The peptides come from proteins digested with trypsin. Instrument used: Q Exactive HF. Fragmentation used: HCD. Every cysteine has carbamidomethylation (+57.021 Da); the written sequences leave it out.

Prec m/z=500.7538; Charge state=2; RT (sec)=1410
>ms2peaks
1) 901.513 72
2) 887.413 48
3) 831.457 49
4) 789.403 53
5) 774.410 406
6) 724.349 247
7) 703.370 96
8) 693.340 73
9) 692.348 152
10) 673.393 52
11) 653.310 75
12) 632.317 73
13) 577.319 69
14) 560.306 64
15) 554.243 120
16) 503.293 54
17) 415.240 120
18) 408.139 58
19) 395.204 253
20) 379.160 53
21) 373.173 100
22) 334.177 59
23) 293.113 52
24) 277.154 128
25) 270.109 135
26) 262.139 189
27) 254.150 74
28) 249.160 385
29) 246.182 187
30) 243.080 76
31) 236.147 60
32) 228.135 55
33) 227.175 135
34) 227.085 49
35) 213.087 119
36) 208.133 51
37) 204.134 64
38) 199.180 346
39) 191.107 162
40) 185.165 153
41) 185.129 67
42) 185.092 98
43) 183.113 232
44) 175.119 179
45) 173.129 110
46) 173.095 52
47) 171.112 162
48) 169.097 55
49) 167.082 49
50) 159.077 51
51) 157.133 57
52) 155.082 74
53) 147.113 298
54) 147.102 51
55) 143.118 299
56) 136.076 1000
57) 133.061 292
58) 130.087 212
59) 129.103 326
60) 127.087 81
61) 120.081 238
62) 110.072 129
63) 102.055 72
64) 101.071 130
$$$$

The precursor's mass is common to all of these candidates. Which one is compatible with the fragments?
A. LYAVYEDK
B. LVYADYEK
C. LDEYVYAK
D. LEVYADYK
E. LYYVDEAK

A; LYAVYEDK.

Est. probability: 99%
Peaks accounted for: Y immonium = 136.076; a2 = 249.160; y1-H2O = 129.103; y1 = 147.113; y6 = 724.349; y1-NH3 = 130.087; y2 = 262.139; b2 = 277.154; y4 = 554.243; y3-H2O = 373.173; y5 = 653.310; E immonium = 102.055; internal YAV = 334.177; internal YED = 408.139; y7 = 887.413